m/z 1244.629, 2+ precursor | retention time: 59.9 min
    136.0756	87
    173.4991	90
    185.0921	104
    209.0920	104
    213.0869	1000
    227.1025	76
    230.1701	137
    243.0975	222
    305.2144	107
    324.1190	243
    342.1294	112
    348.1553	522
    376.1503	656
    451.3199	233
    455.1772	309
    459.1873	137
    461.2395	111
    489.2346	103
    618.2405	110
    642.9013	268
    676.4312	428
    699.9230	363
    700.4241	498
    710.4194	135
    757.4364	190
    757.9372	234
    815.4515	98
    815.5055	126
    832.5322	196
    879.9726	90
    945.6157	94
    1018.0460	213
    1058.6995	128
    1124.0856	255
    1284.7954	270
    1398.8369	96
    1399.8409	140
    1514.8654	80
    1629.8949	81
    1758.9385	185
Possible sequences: {"[+42.0106]-AEPDYIEDDNPELIRPQK[+304.2071]": "firm"}
Modified residues: acetylation on the N-terminus and a TMTpro tag on K18
Elemental formula: C103[13C]7H171N25[15N]2O38
Calculated mass: 2487.2454 Da
Bonds covered: 11 of 17
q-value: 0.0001
Order not fixed by the main ion series: A1-E2, P3-D4, I6-D8, P11-E12, P16-Q17
Matched peaks: y1+ 451.3199; y3+ 676.4312; y4+ 832.5322; y5+ 945.6157; y6+ 1058.6995; y8+ 1284.7954; y9+ 1398.8369; y9++ 699.9230; y10++ 757.4364; b2+ 243.0975; b4+ 455.1772; b5+ 618.2405; y4-NH3+ 815.5055; internal EPD-H2O 324.1190; internal EPD 342.1294; internal PDY 376.1503; internal PDYI 489.2346; Y immonium 136.0756; tag ion 305.2144; y9++ 13C 700.4241; y10++ 13C 757.9372; y9+ 13C 1399.8409

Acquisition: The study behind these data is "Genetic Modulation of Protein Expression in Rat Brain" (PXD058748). Origin (species): Rattus norvegicus. Conditions of this sample: material: whole brain. Enzyme: trypsin. MS/MS on Orbitrap Fusion, fragmentation by HCD.